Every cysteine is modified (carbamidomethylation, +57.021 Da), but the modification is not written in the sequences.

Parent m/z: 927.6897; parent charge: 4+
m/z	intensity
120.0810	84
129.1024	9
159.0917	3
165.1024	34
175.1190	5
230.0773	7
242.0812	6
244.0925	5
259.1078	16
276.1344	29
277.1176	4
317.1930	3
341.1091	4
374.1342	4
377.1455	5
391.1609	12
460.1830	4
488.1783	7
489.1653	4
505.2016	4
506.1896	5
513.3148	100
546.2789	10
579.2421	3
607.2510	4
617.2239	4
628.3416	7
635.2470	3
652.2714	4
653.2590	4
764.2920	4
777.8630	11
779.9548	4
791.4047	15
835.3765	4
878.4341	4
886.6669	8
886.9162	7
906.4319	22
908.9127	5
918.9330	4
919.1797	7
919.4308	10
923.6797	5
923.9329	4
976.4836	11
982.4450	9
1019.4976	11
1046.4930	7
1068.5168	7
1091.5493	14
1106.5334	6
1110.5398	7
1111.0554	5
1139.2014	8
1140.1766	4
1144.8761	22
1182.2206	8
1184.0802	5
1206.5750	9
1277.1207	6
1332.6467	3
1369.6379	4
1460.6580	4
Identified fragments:
- 175.1190: y1 +R
- 317.1930: y3 +AA
- 513.3148: y5 +PV
- 628.3416: y6 +D
- 791.4047: y7 +Y
- 906.4319: y8 +D
- 1091.5493: y10 +GK
- 546.2789: y10(2+)
- 1206.5750: y11 +D
- 1369.6379: y12 +Y
- 777.8630: y14(2+) +AN
- 835.3765: y15(2+) +D
- 908.9127: y16(2+) +F
- 982.4450: y17(2+) +F
- 1046.4930: y18(2+) +K
- 1110.5398: y19(2+) +K
- 1184.0802: y20(2+) +F
- 1277.1207: y21(2+) +W
- 976.4836: y24(3+) +FVQ
- 1019.4976: y25(3+) +E
- 1068.5168: y26(3+) +F
- 1106.5334: y27(3+) +N
- 1144.8761: y28(3+) +D
- 276.1344: b2 +FQ
- 391.1609: b3 +D
- 505.2016: b4 +N
- 652.2714: b5 +F
- 259.1078: b2-NH3
- 374.1342: b3-NH3
- 488.1783: b4-NH3
- 635.2470: b5-NH3
- 764.2920: b6-NH3
- 230.0773: internal DN
- 244.0925: internal QD
- 277.1176: internal FE
- 377.1455: internal DNF
- 506.1896: internal DNFE
- 120.0810: immonium F
- 159.0917: immonium W
Candidate: FQDNFEFVQWFKKFFDANYDGKDYDPVAAR 0.99
Modified residues: none | Formula: C176H235N41O49 | Cleavages seen: 22 of 29 | Protein match: Microtubule-associated protein RP/EB family member 1 (MAPRE1, Q15691) | Position in protein: 101-130 | Precursor neutral mass: 3706.730 Da

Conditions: Material from Homo sapiens was analysed. The protease used was trypsin. Fragmentation used: HCD.